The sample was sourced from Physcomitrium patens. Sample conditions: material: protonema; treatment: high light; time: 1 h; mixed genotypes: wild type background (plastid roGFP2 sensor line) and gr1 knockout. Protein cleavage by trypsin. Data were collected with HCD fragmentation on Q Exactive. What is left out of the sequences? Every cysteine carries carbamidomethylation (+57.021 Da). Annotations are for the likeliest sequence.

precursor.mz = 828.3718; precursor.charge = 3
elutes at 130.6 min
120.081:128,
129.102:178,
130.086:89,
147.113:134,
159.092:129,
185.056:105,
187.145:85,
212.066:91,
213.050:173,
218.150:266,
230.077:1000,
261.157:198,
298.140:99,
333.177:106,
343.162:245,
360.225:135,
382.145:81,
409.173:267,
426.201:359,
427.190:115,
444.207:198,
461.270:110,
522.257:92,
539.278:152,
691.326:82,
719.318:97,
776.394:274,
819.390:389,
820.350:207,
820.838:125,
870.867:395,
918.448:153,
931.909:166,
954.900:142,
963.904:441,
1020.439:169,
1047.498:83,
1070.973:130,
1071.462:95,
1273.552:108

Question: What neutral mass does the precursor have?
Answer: It comes to 2482.094 Da, via (m/z − 1.00728) × 3.

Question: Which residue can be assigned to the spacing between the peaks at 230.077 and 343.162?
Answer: The gap amounts to 113.085; the matching residue is leucine or isoleucine (L/I) at residue mass 113.084.

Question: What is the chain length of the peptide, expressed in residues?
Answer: 22 residues long.

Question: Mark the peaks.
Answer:
m/z 147.11: y1
m/z 218.15: y2
m/z 333.18: y3
m/z 461.27: y4
m/z 691.33: y6
m/z 819.39: y8
m/z 918.45: y9
m/z 1047.50: y10
m/z 719.32: y13^2+
m/z 820.35: y15^2+
m/z 870.87: y16^2+
m/z 963.90: y17^2+
m/z 1020.44: y18^2+
m/z 1070.97: y19^2+
m/z 230.08: b2
m/z 343.16: b3
m/z 444.21: b4
m/z 129.10: y1-H2O
m/z 130.09: y1-NH3
m/z 1273.55: y12-NH3
m/z 931.91: y17-CH4SO^2+
m/z 954.90: y17-H2O^2+
m/z 212.07: b2-H2O
m/z 213.05: b2-NH3
m/z 426.20: b4-H2O
m/z 539.28: b5-H2O
m/z 159.09: imm(W)

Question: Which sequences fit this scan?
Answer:
- DNLTLWTSDM(+15.99)QDEVGADDKDAK - 99%

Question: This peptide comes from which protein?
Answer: 14-3-3 domain-containing protein (LOC112276004, A9SYH4), residues 230 to 251.